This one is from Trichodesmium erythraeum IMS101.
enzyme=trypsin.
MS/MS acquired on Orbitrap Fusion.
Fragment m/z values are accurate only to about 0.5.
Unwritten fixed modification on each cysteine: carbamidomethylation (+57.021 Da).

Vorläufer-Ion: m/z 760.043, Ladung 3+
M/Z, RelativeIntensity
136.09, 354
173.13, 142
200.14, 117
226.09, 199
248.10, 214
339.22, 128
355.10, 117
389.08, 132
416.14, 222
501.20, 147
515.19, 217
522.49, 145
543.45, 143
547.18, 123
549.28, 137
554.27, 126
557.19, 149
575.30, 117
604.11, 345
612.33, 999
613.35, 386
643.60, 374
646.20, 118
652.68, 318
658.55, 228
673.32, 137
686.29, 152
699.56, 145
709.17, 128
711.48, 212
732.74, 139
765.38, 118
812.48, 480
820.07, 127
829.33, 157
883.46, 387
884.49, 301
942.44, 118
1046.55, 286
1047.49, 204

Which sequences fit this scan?
SCVSINAEENQYATVPQIVR
Probability: 0.99
Competing matches: none in contention

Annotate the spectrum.
- immonium Y, 136.09
- b2, 248.10
- b4-H2O, 416.14
- y4, 515.19
- b5, 547.18
- y5, 612.33
- y5 isotope, 613.35
- y12++, 709.17
- y6, 711.48
- y13-NH3++ or y13-H2O++, 765.38
- y7, 812.48
- y8, 883.46
- y9, 1046.55
- y9 isotope, 1047.49